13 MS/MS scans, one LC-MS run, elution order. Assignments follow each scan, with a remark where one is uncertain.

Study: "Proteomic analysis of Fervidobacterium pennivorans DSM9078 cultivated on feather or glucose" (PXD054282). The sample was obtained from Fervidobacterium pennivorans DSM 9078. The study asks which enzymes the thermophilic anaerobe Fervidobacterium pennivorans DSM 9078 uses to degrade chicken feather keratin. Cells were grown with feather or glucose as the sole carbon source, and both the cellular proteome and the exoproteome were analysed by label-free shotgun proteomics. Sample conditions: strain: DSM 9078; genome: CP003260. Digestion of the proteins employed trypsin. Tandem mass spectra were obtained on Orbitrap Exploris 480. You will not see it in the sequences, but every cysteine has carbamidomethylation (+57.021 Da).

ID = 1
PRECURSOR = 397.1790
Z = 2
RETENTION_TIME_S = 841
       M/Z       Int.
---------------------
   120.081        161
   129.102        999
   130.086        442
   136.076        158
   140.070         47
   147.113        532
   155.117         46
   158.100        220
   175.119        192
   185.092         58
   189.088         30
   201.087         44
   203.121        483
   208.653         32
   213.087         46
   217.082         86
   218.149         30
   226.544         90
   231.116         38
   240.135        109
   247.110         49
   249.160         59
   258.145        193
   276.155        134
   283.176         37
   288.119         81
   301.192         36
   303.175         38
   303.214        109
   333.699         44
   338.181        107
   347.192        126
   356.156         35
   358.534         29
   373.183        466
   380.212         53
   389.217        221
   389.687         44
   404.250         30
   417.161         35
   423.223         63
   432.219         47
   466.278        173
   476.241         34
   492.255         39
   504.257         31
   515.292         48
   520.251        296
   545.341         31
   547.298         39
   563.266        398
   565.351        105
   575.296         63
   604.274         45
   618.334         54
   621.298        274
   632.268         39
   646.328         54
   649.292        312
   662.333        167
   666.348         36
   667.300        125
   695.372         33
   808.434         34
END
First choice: ETMEAGR
Estimated confidence: 90%
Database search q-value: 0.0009
Residues whose order the peaks leave open: E1-T2, A5-G6
Explained peaks: y5 (563.266), y1 (175.119), y4 (432.219), b2-H2O (213.087), y3 (303.175)

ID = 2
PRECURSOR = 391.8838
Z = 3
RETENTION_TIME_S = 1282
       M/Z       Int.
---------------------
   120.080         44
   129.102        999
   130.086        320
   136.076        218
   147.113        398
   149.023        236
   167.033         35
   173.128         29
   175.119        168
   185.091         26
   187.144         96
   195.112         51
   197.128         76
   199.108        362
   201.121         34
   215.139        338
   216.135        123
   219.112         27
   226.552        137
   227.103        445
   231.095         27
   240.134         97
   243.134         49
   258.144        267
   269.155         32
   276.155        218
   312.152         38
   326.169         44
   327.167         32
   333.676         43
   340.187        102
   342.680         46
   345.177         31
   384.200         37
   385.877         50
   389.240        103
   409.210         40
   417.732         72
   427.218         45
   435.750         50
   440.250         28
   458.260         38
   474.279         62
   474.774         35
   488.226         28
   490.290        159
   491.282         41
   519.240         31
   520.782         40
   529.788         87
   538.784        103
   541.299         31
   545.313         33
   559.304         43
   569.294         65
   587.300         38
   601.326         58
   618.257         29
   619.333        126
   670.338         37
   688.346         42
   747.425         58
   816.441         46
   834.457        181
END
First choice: PEISKETIEK
Estimated confidence: 99%
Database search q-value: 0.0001
Residues whose order the peaks leave open: P1-E2
Explained peaks: y1-H2O (129.102), b2 (227.103), y1 (147.113), a2 (199.108), int TI (215.139), y1-NH3 (130.086), y2-H2O (258.144), y2 (276.155), y7 (834.457), y4 (490.290), y5 (619.333), int SK (216.135), y3 (389.240), b3 (340.187), int TI-CO (187.144), y9-H2O 2+ (529.788), int TI-H2O (197.128), y7 2+ (417.732), y8 2+ (474.279), y6 (747.425), precursor-H2O 3+ (385.877), int EI (243.134), y7-H2O (816.441), b6 2+ (342.680), b4 (427.218), b6-H2O 2+ (333.676), b4-H2O (409.210), int EISK (458.260), b7-H2O 2+ (384.200), int SKE-H2O (327.167), b5-H2O 2+ (269.155), int SKE (345.177), int ET (231.095)

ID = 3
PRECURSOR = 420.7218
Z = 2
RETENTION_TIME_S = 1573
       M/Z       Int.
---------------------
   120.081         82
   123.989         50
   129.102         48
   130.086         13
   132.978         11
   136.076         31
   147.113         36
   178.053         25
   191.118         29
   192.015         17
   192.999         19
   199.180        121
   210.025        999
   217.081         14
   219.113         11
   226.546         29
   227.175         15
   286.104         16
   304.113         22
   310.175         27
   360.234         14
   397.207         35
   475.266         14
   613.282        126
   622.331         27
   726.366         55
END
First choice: FAFDGRK
Estimated confidence: 90%
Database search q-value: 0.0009
Residues whose order the peaks leave open: F1-A2, G5-R6
Explained peaks: Imm-F (120.081), y1-H2O (129.102), y1 (147.113), a2 (191.118), y5 (622.331), y3 (360.234), y4 (475.266), y1-NH3 (130.086), b2 (219.113)

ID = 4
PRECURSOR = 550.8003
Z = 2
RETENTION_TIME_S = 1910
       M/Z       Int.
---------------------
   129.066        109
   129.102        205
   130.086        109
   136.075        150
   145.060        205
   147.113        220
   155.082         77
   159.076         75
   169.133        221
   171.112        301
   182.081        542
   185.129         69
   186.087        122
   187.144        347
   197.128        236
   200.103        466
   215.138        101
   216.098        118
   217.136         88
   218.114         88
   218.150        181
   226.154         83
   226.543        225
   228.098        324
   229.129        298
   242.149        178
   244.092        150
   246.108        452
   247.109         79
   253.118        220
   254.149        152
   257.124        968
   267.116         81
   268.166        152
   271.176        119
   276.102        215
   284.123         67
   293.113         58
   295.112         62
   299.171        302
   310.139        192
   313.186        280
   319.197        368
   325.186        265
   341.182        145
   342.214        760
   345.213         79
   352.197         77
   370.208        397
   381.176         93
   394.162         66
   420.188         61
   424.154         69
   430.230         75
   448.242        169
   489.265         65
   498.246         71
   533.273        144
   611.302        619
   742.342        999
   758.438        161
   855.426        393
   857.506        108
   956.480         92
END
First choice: NEVGLVGSPTK
Estimated confidence: 90%
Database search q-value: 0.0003
Residues whose order the peaks leave open: N1-E2, G4-V6, G7-S8, P9-T10
Explained peaks: y1 (147.113), y1-H2O (129.102), y8 (758.438), b2 (244.092), a2 (216.098), y1-NH3 (130.086), y9 (857.506), y3 (345.213), y5 (489.265)
Probably co-isolated: SGTLMYETAK [z=2] - b2 (145.060), y2 (218.150), b3 (246.108), y3 (319.197), y4 (448.242), y5 (611.302), y6 (742.342), y7 (855.426), y8 (956.480)

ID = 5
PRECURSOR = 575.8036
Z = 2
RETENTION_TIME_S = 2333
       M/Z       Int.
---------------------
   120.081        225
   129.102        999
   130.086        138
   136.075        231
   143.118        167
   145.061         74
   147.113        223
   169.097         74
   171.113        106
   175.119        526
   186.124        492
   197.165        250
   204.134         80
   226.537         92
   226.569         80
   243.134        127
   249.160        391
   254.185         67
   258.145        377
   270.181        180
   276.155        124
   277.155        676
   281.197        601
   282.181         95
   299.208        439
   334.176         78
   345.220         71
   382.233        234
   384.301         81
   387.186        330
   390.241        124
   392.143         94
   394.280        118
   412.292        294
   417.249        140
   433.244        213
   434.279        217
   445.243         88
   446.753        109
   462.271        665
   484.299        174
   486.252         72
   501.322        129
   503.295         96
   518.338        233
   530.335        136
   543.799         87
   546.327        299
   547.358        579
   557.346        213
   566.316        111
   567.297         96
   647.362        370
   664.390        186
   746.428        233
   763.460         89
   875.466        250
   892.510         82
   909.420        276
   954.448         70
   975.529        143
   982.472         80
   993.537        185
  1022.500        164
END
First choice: KIDEFLEEK
Estimated confidence: 99%
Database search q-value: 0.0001
Residues whose order the peaks leave open: D3-E4, F5-E7
Explained peaks: y1-H2O (129.102), y2-H2O (258.145), y3-H2O (387.186), y7 (909.420), Imm-F (120.081), y1 (147.113), y8 (1022.500), y1-NH3 (130.086), y2 (276.155), precursor-NH3 2+ (567.297), b4 (486.252)

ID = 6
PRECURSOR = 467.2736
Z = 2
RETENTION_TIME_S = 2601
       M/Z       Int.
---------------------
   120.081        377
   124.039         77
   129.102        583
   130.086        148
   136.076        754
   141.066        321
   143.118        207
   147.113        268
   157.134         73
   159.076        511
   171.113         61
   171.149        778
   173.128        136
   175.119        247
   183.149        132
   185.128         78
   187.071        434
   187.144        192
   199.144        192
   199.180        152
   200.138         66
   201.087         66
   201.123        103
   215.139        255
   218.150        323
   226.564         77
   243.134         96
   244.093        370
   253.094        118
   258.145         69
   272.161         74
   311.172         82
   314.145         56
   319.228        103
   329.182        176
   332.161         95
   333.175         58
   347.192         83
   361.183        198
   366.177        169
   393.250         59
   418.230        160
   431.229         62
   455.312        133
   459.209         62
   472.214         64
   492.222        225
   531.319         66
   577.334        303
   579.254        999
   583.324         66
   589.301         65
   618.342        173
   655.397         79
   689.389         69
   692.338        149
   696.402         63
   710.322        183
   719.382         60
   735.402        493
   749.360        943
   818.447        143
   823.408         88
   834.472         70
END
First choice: VVSAPSFVK
Estimated confidence: 99%
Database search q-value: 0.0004
Residues whose order the peaks leave open: S3-A4, P5-S6, F7-V8
Explained peaks: a2 (171.149), y1-H2O (129.102), y7 (735.402), Imm-F (120.081), y5 (577.334), y1 (147.113), b2 (199.144), y1-NH3 (130.086), int PSF (332.161), y8 (834.472), int VSA (258.145), int PSFV (431.229), y3 (393.250)

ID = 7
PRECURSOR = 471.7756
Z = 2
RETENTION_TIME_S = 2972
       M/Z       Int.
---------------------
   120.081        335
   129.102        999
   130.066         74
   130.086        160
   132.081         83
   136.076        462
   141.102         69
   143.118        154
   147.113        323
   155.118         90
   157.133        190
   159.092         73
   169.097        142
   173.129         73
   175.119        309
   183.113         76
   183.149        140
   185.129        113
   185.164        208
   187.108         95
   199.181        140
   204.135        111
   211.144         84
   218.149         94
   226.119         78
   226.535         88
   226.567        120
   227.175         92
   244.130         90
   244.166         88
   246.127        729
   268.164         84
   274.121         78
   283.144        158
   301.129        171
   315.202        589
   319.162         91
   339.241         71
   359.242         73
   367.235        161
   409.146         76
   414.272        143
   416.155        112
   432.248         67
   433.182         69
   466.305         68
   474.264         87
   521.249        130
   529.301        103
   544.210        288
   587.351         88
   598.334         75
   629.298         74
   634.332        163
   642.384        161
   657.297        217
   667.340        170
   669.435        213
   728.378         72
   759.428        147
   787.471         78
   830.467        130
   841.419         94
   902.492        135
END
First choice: CIPLGVVKG
Estimated confidence: 80%
Explained peaks: a2 (246.127), y7 (669.435), y2 (204.135), y2-NH3 (187.108), b2 (274.121)
Probably co-isolated: YHDQIIIDVPAK [z=3] - y1 (147.113), y2 (218.149), b2 (301.129), y3 (315.202), y4 (414.272), b3 (416.155), y5 (529.301), y6 (642.384), b5 (657.297)

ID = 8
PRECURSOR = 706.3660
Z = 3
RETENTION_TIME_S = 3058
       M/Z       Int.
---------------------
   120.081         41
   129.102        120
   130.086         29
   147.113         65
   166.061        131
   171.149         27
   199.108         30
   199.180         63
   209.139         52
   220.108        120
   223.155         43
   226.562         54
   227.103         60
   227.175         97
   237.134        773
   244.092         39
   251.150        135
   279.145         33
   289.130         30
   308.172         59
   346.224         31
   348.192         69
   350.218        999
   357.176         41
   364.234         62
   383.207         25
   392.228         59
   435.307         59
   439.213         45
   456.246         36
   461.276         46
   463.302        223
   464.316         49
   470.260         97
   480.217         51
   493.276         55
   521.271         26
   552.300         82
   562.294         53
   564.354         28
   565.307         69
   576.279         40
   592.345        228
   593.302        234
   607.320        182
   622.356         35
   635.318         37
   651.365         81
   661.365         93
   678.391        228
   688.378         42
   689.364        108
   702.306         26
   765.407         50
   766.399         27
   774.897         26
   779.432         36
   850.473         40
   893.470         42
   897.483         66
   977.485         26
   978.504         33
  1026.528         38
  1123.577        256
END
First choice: VAHMLVNQTPEFQAEFKK
Estimated confidence: 99%
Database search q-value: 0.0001
Residues whose order the peaks leave open: V1-H3, F12-Q13, A14-K17
Explained peaks: y9 (1123.577), y1-H2O (129.102), b4 2+ (220.108), b5 (552.300), b6 (651.365), y7 (897.483), y1 (147.113), b3 (308.172), y9 2+ (562.294), b7 (765.407), b4 (439.213), b8 (893.470), Imm-F (120.081), y8 (1026.528), y5 (622.356), y1-NH3 (130.086), b9-NH3 (977.485), b7 2+ (383.207)

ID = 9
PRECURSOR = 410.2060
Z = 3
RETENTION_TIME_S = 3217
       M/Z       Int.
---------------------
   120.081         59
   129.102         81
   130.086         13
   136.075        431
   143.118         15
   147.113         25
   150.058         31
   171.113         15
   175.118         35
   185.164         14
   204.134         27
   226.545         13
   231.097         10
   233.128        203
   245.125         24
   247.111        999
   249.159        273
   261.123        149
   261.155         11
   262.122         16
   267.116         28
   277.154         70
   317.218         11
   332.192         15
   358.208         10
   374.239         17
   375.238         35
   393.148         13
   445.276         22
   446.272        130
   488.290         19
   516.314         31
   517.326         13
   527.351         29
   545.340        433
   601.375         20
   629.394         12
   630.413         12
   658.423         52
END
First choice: KFLMDDFANK
Estimated confidence: 90%
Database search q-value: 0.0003
Residues whose order the peaks leave open: K1-F7
Explained peaks: y1-H2O (129.102), Imm-F (120.081), y1 (147.113), y3 (332.192), y1-NH3 (130.086), y2 (261.155)
Probably co-isolated: M[+15.9949]KVLILAAGLGK [z=3] - y2 (204.134), y3 (317.218), y4 (374.239), y5 (445.276), b4 (488.290), y6 (516.314), b5 (601.375), y7 (629.394)

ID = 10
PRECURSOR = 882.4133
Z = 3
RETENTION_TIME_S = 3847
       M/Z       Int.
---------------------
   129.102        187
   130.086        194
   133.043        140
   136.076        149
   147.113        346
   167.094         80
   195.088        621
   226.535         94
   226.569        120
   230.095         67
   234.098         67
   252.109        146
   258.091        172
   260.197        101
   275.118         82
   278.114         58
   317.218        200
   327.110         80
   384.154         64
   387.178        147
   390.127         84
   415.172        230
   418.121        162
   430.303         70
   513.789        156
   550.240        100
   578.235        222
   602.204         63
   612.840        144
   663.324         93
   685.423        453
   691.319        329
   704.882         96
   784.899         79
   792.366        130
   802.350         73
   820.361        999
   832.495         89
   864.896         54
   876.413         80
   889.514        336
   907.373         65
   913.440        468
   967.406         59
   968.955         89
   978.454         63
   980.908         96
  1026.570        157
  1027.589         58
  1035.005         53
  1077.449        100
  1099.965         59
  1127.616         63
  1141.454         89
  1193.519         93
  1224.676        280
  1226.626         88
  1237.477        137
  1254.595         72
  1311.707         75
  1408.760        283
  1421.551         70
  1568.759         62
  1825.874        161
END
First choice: HGGYYLEPCCPSPTHGFPGTLGIK
Estimated confidence: 99%
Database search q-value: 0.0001
Residues whose order the peaks leave open: P8-C9, P18-T20
Explained peaks: b7 (820.361), b2 (195.088), y17 2+ (913.440), y7 (685.423), y1 (147.113), y9 (889.514), b6 (691.319), y14 (1408.760), y12 (1224.676), b4 (415.172), b5 (578.235), y3 (317.218), y1-NH3 (130.086), y1-H2O (129.102), int PC (258.091), int PCC (418.121), y17 (1825.874), y10 (1026.570), y10 2+ (513.789), Imm-Y (136.076), a4 (387.178), b3 (252.109), y12 2+ (612.840), Imm-C(cam) (133.043), b10 (1237.477), a7 (792.366), y2 (260.197), b9 (1077.449), a5 (550.240), b17 2+ (980.908), y14 2+ (704.882), b22 2+ (1193.519), a6 (663.324), y8 (832.495), y18-H2O 2+ (968.955), precursor-H2O 3+ (876.413), a2 (167.094), y15 2+ (784.899), y13 (1311.707), b7-H2O (802.350), y23 2+ (1254.595), b12 (1421.551), y4 (430.303), b3-H2O (234.098), int PC-CO (230.095), b16 2+ (907.373), int GYY (384.154), y11 (1127.616), int PCCPS (602.204), int GGY (278.114)

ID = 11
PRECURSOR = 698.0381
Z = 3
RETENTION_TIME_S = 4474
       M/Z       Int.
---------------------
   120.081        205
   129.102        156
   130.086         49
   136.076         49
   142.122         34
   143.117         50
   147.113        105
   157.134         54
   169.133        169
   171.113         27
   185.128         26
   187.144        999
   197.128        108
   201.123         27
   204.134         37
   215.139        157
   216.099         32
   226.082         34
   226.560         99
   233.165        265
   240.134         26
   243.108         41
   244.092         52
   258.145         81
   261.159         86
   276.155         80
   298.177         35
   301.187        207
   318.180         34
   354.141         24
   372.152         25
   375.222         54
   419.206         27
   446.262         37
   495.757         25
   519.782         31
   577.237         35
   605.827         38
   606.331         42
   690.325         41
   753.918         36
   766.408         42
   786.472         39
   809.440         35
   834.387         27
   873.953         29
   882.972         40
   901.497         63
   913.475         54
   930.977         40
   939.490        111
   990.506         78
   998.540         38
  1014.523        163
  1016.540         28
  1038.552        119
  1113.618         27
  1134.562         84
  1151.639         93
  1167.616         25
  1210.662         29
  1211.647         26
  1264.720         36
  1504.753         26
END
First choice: TINEQNQIIHDLNLAVEK
Estimated confidence: 99%
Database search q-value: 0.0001
Residues whose order the peaks leave open: T1-I2, N3-Q5, N6-Q7, L12-L14
Explained peaks: a2 (187.144), a3 (301.187), b2 (215.139), y1-H2O (129.102), y9 (1038.552), y16 2+ (939.490), b2-H2O (197.128), y1 (147.113), y10 (1151.639), y2-H2O (258.145), y2 (276.155), y8 (901.497), y3 (375.222), int LA-CO (157.134), int NE (244.092), int AV-CO (143.117), y1-NH3 (130.086), int QN (243.108), y16-NH3 2+ (930.977), y7 (786.472), y4 (446.262), y13 2+ (753.918), y11 (1264.720), y14-NH3 2+ (809.440), int NE-H2O (226.082), int NE-CO (216.099), y9 2+ (519.782), y15-NH3 2+ (873.953), int AV (171.113), int LA (185.128), int NEQ (372.152), int NEQ-H2O (354.141)

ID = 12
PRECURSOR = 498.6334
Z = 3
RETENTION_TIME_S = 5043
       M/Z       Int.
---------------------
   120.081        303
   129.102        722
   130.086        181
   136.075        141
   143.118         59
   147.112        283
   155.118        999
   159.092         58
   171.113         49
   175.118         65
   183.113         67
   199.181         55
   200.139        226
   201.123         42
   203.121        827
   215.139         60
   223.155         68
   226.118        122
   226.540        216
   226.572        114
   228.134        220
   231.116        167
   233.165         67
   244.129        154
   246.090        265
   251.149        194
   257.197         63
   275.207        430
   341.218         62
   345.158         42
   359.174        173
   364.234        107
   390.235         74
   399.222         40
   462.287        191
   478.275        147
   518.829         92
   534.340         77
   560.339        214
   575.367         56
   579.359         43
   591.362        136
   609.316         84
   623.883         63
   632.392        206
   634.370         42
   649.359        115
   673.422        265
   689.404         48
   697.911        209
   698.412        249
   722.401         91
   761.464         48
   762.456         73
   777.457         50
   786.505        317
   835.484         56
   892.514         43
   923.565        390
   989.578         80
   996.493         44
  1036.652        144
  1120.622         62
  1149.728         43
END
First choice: VMNLLHLLGIDKK
Estimated confidence: 99%
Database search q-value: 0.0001
Residues whose order the peaks leave open: G9-I10
Explained peaks: a2 (203.121), y1-H2O (129.102), y2 (275.207), y8 (923.565), y7 (786.505), y1 (147.112), int MN (246.090), y6 (673.422), y12 2+ isotope (698.412), int NL-CO (200.139), int NL (228.134), y5 (560.339), y12 2+ (697.911), y11 2+ (632.392), int LH (251.149), y8 2+ (462.287), y1-NH3 (130.086), int MNL (359.174), b2 (231.116), int DK (244.129), int NLLH (478.275), y9 (1036.652), int LLH (364.234), y9 2+ (518.829), y3 (390.235), int LH-CO (223.155), y2-H2O (257.197), y11-NH3 2+ (623.883), int NLL (341.218), int LG-CO (143.118), y10 2+ (575.367), int LG (171.113), y12-NH3 2+ (689.404), y10 (1149.728), b3 (345.158), int LGID (399.222)

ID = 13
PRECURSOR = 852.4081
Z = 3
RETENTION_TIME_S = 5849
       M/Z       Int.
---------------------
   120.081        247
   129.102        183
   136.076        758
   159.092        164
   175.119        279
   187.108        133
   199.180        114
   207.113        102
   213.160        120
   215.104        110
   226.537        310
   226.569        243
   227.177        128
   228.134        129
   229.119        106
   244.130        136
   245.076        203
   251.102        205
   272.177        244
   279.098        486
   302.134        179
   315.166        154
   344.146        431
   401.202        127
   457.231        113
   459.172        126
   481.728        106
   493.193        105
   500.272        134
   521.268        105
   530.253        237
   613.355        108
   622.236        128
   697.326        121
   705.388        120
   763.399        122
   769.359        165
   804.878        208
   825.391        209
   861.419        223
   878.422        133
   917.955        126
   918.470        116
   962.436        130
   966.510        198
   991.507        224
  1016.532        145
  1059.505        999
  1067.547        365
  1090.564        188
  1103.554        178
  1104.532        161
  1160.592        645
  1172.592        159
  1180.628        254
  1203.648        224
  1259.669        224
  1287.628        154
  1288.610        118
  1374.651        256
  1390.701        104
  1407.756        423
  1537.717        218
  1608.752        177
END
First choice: YDVDEVILAYSDLPHQYVMER
Estimated confidence: 99%
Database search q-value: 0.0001
Residues whose order the peaks leave open: Y1-D2, V3-D4, Y17-E20
Explained peaks: y8 (1059.505), Imm-Y (136.076), b2 (279.098), int VDE (344.146), y1 (175.119), y11 (1374.651), y8 2+ (530.253), y14 2+ (861.419), y12 (1537.717), y6 (825.391), y13 2+ (804.878), a2 (251.102), int DE (245.076), y13 (1608.752), y12 2+ (769.359), y9 (1172.592), y10 (1287.628), b5 (622.236), int IL (227.177), int DVDE (459.172), y15 2+ (917.955), y5 (697.326), int VI (213.160), int IL-CO (199.180), int DEVI (457.231), int DV (215.104), y7 2+ (481.728), int EV (229.119), b4 (493.193)
Probably co-isolated: SVGAMVGSGGIVAITDDR [z=2] - b2 (187.108), b3 (244.130), b4 (315.166), y10 (1016.532), y12 (1160.592), y14 (1390.701)